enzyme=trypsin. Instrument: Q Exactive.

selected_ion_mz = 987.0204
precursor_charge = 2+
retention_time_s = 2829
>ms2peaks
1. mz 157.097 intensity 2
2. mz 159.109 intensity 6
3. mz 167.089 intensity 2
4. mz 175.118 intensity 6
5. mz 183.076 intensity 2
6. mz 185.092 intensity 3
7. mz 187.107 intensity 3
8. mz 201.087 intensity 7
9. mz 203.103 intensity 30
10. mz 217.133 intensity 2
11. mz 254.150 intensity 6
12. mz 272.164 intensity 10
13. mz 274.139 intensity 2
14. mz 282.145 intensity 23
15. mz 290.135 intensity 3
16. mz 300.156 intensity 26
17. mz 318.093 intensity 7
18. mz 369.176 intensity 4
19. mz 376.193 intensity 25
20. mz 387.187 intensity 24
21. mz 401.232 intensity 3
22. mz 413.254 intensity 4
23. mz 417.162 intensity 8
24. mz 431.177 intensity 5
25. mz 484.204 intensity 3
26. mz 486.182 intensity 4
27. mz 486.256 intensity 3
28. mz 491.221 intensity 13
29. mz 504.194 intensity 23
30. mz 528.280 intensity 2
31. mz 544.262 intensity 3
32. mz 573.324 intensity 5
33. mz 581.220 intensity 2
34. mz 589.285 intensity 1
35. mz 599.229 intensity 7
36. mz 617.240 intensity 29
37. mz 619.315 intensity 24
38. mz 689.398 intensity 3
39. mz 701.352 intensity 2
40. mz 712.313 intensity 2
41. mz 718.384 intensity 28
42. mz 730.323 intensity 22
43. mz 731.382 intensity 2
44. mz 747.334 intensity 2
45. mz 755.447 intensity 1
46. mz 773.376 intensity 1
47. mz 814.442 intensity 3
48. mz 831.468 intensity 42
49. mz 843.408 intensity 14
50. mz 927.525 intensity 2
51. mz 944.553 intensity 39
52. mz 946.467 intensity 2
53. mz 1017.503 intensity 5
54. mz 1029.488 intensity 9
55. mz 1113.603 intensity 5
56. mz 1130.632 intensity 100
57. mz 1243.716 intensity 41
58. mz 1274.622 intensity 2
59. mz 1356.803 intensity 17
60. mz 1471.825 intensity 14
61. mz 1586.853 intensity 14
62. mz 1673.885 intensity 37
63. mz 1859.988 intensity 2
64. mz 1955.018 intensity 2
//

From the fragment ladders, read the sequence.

The precursor ion at m/z 987.0204 carries charge 2+, so its neutral mass is 1972.026 Da.

The y series goes from the C-terminus, and its starting value is water plus a proton (19.018):
y1 175.118: +156.100 = R
y3 376.193: +201.075 = perhaps N + S (order unknown)
y4 491.221: +115.028 = D
y5 619.315: +128.094 = K
y6 718.384: +99.069 = V
y7 831.468: +113.084 = L/I
y8 944.553: +113.085 = L/I
y9 1130.632: +186.079 = W
y10 1243.716: +113.084 = L/I
y11 1356.803: +113.087 = L/I
y12 1471.825: +115.022 = D
y13 1586.853: +115.028 = D
y14 1673.885: +87.032 = S
y16 1859.988: +186.103 = perhaps S + V (order unknown)
The whole peptide (MH+) lies 113.05 above the last y ion, matching A with the terminal +42.01

b series, read from the N-terminus, starting from a proton (1.007):
b2 201.087: +200.080 = perhaps A + E (order unknown)
b3 300.156: +99.069 = V
b4 387.187: +87.031 = S
b6 617.240: +230.053 = a gap consistent with D + D
b7 730.323: +113.083 = L/I
b8 843.408: +113.085 = L/I
b9 1029.488: +186.080 = W

b 201.087 plus y 1859.988 differs from the neutral mass plus two protons by 87.03 = S

Reading, N- to C-terminus: [+42.0106]-ASVSDDLLWLLVKD<201.075>R (unresolved stretches are given as masses). L = Leu or Ile.

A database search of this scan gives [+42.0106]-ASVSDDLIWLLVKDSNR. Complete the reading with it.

SN weighs 201.075, for the gap of 201.075.
Peptide mass: 1972.027 Da (calculated).

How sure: very strong, 99%
Peak identities: y1 at 175.118 | b2-H2O at 183.076 | SV internal at 187.107 | b2 at 201.087 | a3 at 272.164 | SVS internal at 274.139 | b3-H2O at 282.145 | b3 at 300.156 | SDD internal at 318.093 | b4-H2O at 369.176 | y3 at 376.193 | b4 at 387.187 | LIW internal at 413.254 | VSDD internal at 417.162 | SDDL internal at 431.177 | b5-H2O at 484.204 | y4 at 491.221 | DLIW internal at 528.280 | b6-H2O at 599.229 | b6 at 617.240 | y5 at 619.315 | y6-NH3 at 701.352 | b7-H2O at 712.313 | y6 at 718.384 | b7 at 730.323 | y7-NH3 at 814.442 | y7 at 831.468 | b8 at 843.408 | y8-NH3 at 927.525 | y8 at 944.553 | b9 at 1029.488 | y9-NH3 at 1113.603 | y9 at 1130.632 | y10 at 1243.716 | y11 at 1356.803 | y12 at 1471.825 | y13 at 1586.853 | y14 at 1673.885 | y16 at 1859.988